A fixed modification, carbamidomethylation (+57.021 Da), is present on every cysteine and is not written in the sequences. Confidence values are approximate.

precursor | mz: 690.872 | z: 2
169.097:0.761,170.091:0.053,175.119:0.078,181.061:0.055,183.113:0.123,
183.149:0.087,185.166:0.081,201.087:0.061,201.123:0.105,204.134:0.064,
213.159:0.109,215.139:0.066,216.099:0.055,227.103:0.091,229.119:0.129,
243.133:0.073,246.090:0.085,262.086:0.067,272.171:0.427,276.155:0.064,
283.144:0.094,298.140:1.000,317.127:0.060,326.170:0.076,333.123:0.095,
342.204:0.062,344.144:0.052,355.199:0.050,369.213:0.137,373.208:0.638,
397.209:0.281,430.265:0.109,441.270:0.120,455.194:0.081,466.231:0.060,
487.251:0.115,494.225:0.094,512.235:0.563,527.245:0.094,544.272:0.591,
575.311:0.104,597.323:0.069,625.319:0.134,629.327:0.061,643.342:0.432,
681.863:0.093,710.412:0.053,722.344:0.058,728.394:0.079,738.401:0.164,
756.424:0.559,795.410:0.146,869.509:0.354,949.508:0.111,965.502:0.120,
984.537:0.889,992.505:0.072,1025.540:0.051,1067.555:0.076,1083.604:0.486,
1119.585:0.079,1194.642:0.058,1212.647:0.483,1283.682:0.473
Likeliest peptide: PAEVDILVGNPEK
Match confidence: 0.99
Modifications: none | Chemical formula: C61H101N15O21 | Theoretical neutral mass: 1379.7296 Da | Intensity explained: 77% | Backbone bonds with an ion: 11 of 12 | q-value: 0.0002 | Protein: GDP-mannose 4,6-dehydratase (rfbD, O67175) | Residues: 298-310
Peak identities: 276.155: y2, 373.208: y3, 487.251: y4, 544.272: y5, 643.342: y6, 756.424: y7, 869.509: y8, 984.537: y9, 1083.604: y10, 1212.647: y11, 1283.682: y12, 169.097: b2, 298.140: b3, 397.209: b4, 512.235: b5, 625.319: b6, 738.401: b7, 355.199: y3-H2O, 527.245: y5-NH3, 1194.642: y11-H2O, 494.225: b5-H2O, 369.213: a4, 597.323: a6, 710.412: a7, 681.863: precursor-H2O 2+, 185.166: internal-LV-CO, 201.087: internal-AE, 201.123: internal-EV-CO, 213.159: internal-LV, 227.103: internal-PE, 229.119: internal-EV, 342.204: internal-DIL, 344.144: internal-EVD, 441.270: internal-VDIL

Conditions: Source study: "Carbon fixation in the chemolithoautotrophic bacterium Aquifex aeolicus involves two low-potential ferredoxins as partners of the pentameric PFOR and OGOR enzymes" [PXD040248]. Origin (species): Aquifex aeolicus. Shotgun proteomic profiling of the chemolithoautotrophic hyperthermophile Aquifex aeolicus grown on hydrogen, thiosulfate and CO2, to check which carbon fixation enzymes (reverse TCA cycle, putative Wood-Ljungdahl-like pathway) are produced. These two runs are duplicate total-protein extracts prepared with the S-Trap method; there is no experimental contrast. Recorded for this sample: strain: VF5; material: cells; medium: SME mineral medium with thiosulfate under H2/CO2; time: late exponential phase; extract: total protein extract (5% SDS), S-Trap digestion. Digestion protease: trypsin. Recorded with HCD fragmentation (instrument: Q Exactive).